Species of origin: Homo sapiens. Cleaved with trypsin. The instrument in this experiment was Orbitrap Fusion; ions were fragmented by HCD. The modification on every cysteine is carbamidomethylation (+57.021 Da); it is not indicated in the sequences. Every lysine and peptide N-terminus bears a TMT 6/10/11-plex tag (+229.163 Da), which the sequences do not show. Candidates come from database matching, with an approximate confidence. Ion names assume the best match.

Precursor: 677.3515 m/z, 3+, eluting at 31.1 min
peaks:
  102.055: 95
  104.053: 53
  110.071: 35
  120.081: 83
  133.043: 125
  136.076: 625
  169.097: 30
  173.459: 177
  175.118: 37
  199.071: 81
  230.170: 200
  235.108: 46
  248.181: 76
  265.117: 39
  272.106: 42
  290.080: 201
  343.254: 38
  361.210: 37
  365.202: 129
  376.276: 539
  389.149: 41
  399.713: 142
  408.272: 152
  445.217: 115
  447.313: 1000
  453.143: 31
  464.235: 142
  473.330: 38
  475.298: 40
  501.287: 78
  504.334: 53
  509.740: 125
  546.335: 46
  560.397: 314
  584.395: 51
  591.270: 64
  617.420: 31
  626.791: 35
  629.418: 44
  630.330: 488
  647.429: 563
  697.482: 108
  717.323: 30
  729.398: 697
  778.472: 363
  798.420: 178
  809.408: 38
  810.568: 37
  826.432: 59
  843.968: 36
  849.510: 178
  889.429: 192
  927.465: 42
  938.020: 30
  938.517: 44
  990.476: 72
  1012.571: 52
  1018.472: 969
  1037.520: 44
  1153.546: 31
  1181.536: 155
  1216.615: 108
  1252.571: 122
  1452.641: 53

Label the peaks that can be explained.
376.276: y1; 447.313: y2; 560.397: y3; 647.429: y4; 778.472: y5; 849.510: y6; 1012.571: y7; 501.287: b3; 630.330: b4; 729.398: b5; 889.429: b6; 1018.472: b7; 1181.536: b8; 1252.571: b9; 629.418: y4-H2O; 1452.641: b11-H2O; 990.476: a7; 1153.546: a8; 235.108: int YA; 290.080: int CE; 389.149: int EVC; 453.143: int CEY; 102.055: imm. E; 104.053: imm. M; 133.043: imm. C(cam); 136.076: imm. Y; 230.170: tag ion

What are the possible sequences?
EAAEVCEYAMSLAK (confidence 0.99)

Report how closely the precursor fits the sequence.
Calc. m/z 677.3495, error +3.0 ppm.

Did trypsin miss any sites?
Zero.